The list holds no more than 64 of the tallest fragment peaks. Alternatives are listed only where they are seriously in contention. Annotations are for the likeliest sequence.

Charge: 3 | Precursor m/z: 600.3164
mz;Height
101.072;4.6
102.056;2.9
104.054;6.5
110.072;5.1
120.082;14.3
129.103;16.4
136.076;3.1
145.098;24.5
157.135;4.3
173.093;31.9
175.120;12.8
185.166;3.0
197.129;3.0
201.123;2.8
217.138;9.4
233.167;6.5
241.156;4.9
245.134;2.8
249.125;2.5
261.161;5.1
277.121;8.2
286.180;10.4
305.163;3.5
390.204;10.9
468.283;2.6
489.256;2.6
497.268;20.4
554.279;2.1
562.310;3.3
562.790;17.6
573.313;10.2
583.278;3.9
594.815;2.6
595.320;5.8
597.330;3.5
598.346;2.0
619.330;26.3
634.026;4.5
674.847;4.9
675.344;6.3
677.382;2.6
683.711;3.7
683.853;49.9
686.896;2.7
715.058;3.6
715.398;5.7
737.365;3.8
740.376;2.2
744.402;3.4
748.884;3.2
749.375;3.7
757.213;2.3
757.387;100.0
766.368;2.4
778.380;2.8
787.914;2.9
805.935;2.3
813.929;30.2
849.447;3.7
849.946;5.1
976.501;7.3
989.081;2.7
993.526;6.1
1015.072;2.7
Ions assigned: 175.120 = y(1), 468.283 = y(3), 597.330 = y(4), 993.526 = y(8), 497.268 = y(8) 2+, 562.790 = y(9) 2+, 619.330 = y(10) 2+, 683.853 = y(11) 2+, 757.387 = y(12) 2+, 813.929 = y(13) 2+, 849.447 = y(14) 2+, 173.093 = b(2), 286.180 = b(3), 766.368 = y(6)-NH3, 976.501 = y(8)-NH3, 554.279 = y(9)-NH3 2+, 674.847 = y(11)-H2O 2+, 675.344 = y(11)-NH3 2+, 145.098 = a(2), 217.138 = IM-CO internal, 233.167 = IF-CO internal, 245.134 = IM internal, 249.125 = FE-CO internal, 261.161 = IF internal, 277.121 = FE internal, 390.204 = IFE internal, 102.056 = E immonium, 104.054 = M immonium, 110.072 = H immonium, 120.082 = F immonium, 849.946 = y(14) 2+ isotope
Suggested sequence: TAIFEIMPIGEEHRR, 99%
PTMs: none
Theoretical neutral mass: 1797.9196 Da
Error: +4.3 ppm
Matched intensity: 77%
Bonds covered: 10 of 14
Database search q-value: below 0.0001
Species: Acididesulfobacillus acetoxydans
Residues whose order the peaks leave open: P8-E11, H13-R14

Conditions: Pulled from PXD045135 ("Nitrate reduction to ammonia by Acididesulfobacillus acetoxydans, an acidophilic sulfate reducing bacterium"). Origin (species): Acididesulfobacillus acetoxydans. Recorded for this sample: strain: DSM 29876; material: cells; medium: anoxic basal medium with glycerol and yeast extract; time: mid-exponential phase; treatment: sulfate as electron acceptor (20 mM sulfate). Proteins were cut into peptides with trypsin. These are HCD spectra acquired on Orbitrap Exploris 480.